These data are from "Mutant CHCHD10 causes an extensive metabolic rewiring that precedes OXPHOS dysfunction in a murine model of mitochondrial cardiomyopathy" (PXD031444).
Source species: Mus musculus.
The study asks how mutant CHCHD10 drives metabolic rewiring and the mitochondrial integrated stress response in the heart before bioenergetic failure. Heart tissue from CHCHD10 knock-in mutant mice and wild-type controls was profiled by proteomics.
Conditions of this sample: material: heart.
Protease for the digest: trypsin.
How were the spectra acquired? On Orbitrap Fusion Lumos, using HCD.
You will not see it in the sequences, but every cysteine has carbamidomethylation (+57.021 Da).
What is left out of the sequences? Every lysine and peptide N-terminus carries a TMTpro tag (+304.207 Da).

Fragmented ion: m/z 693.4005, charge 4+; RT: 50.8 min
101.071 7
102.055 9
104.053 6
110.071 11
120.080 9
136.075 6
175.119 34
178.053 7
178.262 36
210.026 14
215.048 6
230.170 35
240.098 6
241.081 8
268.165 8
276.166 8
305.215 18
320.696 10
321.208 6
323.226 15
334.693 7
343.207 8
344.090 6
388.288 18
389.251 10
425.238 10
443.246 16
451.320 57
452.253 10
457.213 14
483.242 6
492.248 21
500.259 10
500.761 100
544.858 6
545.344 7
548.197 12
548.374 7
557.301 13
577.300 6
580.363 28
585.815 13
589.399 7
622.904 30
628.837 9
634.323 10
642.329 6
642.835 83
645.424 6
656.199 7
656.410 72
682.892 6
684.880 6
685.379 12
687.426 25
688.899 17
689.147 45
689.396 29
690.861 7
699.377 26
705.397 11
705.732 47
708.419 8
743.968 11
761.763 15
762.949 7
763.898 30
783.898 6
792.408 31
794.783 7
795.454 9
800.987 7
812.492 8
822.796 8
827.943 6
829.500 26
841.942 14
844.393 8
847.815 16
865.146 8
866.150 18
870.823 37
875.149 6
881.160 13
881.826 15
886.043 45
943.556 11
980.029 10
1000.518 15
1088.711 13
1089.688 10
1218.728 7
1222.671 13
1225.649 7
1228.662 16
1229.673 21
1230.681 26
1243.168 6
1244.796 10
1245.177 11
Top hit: RSHAEDLGNLEGVKPAVLTR
Assignment confidence: confident, 99%
Close rivals: none in contention
Calculated monoisotopic mass: 2769.5747 Da
Error: -0.6 ppm
Bond coverage: 15 of 19
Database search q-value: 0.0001
From protein: Band 3 anion transport protein (Slc4a1, P04919)
Protein positions: 175-194
Taxon: Mus musculus
Neutral mass: 2769.573 Da
Residues the ladder does not order: R1-H3, A4-E5, P15-A16
Labelled peaks:
imm. E 102.055
imm. H 110.071
y1 175.119
int PAV 268.165
y2 276.166
intact tag 305.215
b3-NH3²⁺ 334.693
b3²⁺ 343.207
y3 389.251
b5²⁺ 443.246
b6-NH3²⁺ 492.248
b6²⁺ 500.761
y7²⁺ 544.858
b7²⁺ 557.301
b8-NH3²⁺ 577.300
b8²⁺ 585.815
int GVK 589.399
y9²⁺ 622.904
b9-NH3²⁺ 634.323
b9²⁺ 642.835
y6 656.410
y10²⁺ 687.426
precursor-H2O⁴⁺ 688.899
precursor-NH3⁴⁺ 689.147
precursor-NH3⁴⁺ M+1 689.396
b10-NH3²⁺ 690.861
b10²⁺ 699.377
b14³⁺ 705.732
y11²⁺ 743.968
b16³⁺ 761.763
b11²⁺ 763.898
b12-NH3²⁺ 783.898
b12²⁺ 792.408
b17³⁺ 794.783
y12²⁺ 800.987
y13²⁺ 829.500
b13²⁺ 841.942
y14²⁺ 886.043
y15²⁺ 943.556
b6 1000.518
y7 1088.711
y9 1244.796